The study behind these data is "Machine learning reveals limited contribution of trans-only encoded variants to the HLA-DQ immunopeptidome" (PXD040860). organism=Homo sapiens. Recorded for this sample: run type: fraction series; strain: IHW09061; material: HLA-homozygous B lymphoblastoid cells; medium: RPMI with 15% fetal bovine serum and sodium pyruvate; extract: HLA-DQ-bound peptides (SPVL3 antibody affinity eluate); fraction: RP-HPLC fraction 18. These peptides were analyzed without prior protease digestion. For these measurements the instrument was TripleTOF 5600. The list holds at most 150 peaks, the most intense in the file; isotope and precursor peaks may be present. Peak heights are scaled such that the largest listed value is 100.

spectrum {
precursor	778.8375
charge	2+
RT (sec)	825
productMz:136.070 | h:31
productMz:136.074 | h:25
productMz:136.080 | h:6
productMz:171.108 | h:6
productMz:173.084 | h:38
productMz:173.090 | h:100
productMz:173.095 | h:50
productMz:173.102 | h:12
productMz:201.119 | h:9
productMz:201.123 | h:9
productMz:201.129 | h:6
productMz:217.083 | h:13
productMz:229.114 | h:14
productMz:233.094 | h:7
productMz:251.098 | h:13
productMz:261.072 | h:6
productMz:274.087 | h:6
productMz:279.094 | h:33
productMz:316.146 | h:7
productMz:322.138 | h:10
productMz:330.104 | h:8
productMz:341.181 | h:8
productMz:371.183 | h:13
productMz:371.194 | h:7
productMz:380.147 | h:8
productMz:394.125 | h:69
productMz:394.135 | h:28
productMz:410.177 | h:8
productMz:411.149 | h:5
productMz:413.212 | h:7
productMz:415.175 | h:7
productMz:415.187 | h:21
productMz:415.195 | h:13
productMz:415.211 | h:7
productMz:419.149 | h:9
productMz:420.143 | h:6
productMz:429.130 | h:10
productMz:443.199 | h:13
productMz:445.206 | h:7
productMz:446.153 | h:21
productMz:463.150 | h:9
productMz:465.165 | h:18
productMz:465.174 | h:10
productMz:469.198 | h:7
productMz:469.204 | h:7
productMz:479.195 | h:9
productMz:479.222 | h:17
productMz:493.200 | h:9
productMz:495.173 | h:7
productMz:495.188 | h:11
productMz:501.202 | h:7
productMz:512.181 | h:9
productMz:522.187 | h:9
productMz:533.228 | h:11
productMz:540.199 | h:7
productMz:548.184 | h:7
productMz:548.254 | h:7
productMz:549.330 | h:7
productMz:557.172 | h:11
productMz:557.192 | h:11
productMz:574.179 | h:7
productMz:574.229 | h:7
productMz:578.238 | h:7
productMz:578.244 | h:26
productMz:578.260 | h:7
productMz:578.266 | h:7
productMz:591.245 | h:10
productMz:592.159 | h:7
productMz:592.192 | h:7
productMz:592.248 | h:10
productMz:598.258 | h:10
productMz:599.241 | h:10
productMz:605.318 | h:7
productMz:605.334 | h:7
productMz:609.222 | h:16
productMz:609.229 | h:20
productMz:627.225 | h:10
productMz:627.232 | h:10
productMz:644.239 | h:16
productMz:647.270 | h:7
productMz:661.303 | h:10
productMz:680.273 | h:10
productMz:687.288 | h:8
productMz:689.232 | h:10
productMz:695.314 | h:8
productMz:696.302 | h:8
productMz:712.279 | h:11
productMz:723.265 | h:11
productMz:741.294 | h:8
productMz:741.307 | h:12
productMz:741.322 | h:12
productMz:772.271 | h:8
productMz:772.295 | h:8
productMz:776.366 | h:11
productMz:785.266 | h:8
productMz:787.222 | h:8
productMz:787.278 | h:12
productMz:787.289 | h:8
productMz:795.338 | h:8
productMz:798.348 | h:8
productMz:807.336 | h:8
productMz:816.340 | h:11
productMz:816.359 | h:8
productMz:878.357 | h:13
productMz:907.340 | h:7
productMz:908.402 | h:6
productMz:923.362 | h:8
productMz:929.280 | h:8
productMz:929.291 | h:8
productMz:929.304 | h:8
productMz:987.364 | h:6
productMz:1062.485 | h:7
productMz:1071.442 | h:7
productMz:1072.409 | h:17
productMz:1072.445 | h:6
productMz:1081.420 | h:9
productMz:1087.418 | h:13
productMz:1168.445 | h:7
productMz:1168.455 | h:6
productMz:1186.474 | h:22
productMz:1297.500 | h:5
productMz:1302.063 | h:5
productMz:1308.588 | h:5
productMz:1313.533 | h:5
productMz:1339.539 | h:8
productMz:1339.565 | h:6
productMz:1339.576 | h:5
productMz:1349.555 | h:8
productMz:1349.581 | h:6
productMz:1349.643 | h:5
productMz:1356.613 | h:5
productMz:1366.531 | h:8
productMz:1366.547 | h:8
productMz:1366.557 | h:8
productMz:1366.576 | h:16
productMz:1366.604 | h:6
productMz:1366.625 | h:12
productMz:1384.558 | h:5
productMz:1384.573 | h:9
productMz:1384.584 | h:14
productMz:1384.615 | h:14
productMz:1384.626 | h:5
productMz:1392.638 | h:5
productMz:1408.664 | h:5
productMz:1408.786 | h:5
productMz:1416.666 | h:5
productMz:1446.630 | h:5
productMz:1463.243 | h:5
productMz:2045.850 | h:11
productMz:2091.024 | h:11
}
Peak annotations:
m/z 173.090: y2+ +PG
m/z 371.183: y4+ +PT
m/z 816.340: y8+
m/z 279.094: b2+ +YD
m/z 394.125: b3+ +D
m/z 578.244: b5+ +IA
m/z 741.307: b6+ +Y
m/z 1072.409: b9+ +SED
m/z 1186.474: b10+ +N
m/z 1384.573: b12+ +PT
m/z 712.279: y7-NH3+
m/z 798.348: y8-H2O+
m/z 1168.445: b10-H2O+
m/z 1366.547: b12-H2O+
m/z 251.098: a2+
m/z 322.138: internal AYS
m/z 380.147: internal YSE
m/z 415.187: internal DDIA
m/z 446.153: internal SEDN
m/z 495.173: internal YSED
m/z 136.074: immonium Y
Proposed peptide: YDDIAYSEDNPTPG
Reliability: secure, 99%
Modifications: none | Elemental formula: C67H93N15O28 | Theoretical neutral mass: 1555.6314 Da | Precursor mass error: +18.6 ppm | Intensity explained: 27% | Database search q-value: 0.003 | Protein match: Legumain (LGMN, Q99538) | Protein positions: 71-84 | Organism: Homo sapiens | Order not fixed by the main ion series: Y1-D2, I4-A5, S7-D9, P11-T12, P13-G14